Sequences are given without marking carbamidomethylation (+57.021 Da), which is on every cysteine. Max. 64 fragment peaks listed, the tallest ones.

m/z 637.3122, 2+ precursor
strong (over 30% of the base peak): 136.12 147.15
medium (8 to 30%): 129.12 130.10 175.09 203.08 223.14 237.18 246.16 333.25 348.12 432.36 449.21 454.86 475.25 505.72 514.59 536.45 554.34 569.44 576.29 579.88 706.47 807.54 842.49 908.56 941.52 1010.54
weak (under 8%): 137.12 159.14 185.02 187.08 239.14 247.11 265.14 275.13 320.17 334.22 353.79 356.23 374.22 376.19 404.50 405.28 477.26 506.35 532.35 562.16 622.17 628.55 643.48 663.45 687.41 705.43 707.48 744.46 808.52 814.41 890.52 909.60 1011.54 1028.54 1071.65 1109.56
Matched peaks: 147.15 -> y(1) +K, 246.16 -> y(2) +V, 333.25 -> y(3) +S, 432.36 -> y(4) +V, 569.44 -> y(5) +H, 706.47 -> y(6) +H, 807.54 -> y(7) +T, 908.56 -> y(8) +T, 454.86 -> y(8)^2, 1071.65 -> y(9) +Y, 536.45 -> y(9)^2, 579.88 -> y(10)^2 +S, 203.08 -> b(2) +DS, 705.43 -> b(6), 842.49 -> b(7) +H, 941.52 -> b(8) +V, 1028.54 -> b(9) +S, 129.12 -> y(1)-18, 130.10 -> y(1)-17, 890.52 -> y(8)-18, 185.02 -> b(2)-18, 348.12 -> b(3)-18, 449.21 -> b(4)-18, 687.41 -> b(6)-18, 1010.54 -> b(9)-18, 1109.56 -> b(10)-18, 175.09 -> a(2), 814.41 -> a(7), 628.55 -> parent-18^2, 136.12 -> immonium Y, 707.48 -> y(6) iso1, 808.52 -> y(7) iso1, 909.60 -> y(8) iso1, 1011.54 -> b(9)-18 iso1
Leading candidate: DSYTTHHVSVK (99%)
Modifications: none | Formula: C55H84N16O19 | Calculated mass: 1272.6099 Da | Bond coverage: 10 of 10 | From protein: chitinase (FOXG_10748, A0A0J9VHJ3) | Protein positions: 211-221 | Protein's organism: Fusarium oxysporum | Observed mass: 1272.610 Da | Stretches of unproven order: none

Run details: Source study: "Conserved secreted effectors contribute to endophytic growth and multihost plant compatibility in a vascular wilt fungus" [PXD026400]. The sample was taken from Fusarium oxysporum f. sp. lycopersici 4287. Conditions of this sample: strain: 4287; extract: secreted proteins, 3 kDa cutoff concentrate, in-gel trypsin digest. Proteolytic enzyme: trypsin. MS instrument: LTQ Orbitrap Elite. Fragment tolerance: 0.5 m/z.